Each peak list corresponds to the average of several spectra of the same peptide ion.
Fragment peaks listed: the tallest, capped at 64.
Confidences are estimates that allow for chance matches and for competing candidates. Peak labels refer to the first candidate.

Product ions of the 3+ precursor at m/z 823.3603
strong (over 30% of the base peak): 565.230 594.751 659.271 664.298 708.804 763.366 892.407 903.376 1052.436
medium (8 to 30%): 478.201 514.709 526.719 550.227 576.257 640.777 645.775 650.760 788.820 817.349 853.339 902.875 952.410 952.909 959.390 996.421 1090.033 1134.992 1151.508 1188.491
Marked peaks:
478.201	y5
565.230	y6 +S
664.298	y7 +V
763.366	y8 +V
892.407	y9 +E
1052.436	y10 +C[Carbamidomethyl]
526.719	y10(2+)
1151.508	y11 +V
576.257	y11(2+)
640.777	y12(2+) +E
959.390	b9
1188.491	b12 +SAA
594.751	b12(2+)
659.271	b13(2+) +E
708.804	b14(2+) +V
788.820	b15(2+) +C[Carbamidomethyl]
853.339	b16(2+) +E
902.875	b17(2+) +V
952.410	b18(2+) +V
996.421	y19-NH3(2+)
514.709	b10-H2O(2+)
550.227	b11-H2O(2+)
650.760	b13-NH3(2+)
817.349	precursor-H2O(3+)
903.376	b17(2+) 13C
952.909	b18(2+) 13C
Top candidate: AESGDKENQSAAEVC[Carbamidomethyl]EVVSC[Carbamidomethyl]GGGK
Estimated probability: 90%
Close rivals: none found
Intensity explained: 96% | Residues the ladder does not order: A1-Q9, S10-A12, C20-K24

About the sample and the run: Sample species: Zea mays. Fragmentation = CID.